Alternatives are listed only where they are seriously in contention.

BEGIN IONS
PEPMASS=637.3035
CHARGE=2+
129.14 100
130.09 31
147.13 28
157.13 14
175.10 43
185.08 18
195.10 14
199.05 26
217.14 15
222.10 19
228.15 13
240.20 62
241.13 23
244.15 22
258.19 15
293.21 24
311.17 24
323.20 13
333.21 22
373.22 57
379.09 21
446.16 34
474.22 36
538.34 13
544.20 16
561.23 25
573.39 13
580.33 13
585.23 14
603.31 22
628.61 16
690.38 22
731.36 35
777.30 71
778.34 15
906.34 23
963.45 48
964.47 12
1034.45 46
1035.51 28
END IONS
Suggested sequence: [Ammonia-loss]-QKAGESEDLASR (0.99)
Modified residues: ammonia loss on the N-terminus
Calculated monoisotopic mass: 1272.5946 Da
Error: -1.7 ppm
Explained intensity: 53%
Bonds covered: 9 of 11
Source protein: Golgin subfamily A member 2 (Golga2, Q921M4)
Residues: 246-257
Species: Mus musculus
Measured neutral mass: 1272.592 Da
Fragment ions: y1-H2O at 157.13, y1 at 175.10, b2-H2O at 222.10, b2 at 240.20, y2-H2O at 244.15, b3-H2O at 293.21, b3 at 311.17, y3 at 333.21, y4 at 446.16, y5-NH3 at 544.20, y5 at 561.23, prec-H2O(2+) at 628.61, y6 at 690.38, y7 at 777.30, y7 M+1 at 778.34, y8 at 906.34, y9 at 963.45, y9 M+1 at 964.47, y10 at 1034.45, y10 M+1 at 1035.51

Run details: Organism: Mus musculus. Recorded for this sample: material: spinal cord lysate; extract: SDS-PAGE gel slice, in-gel trypsin digest. The instrument in this experiment was Orbitrap Fusion Lumos. MS2 resolution: low (0.5 m/z tolerance).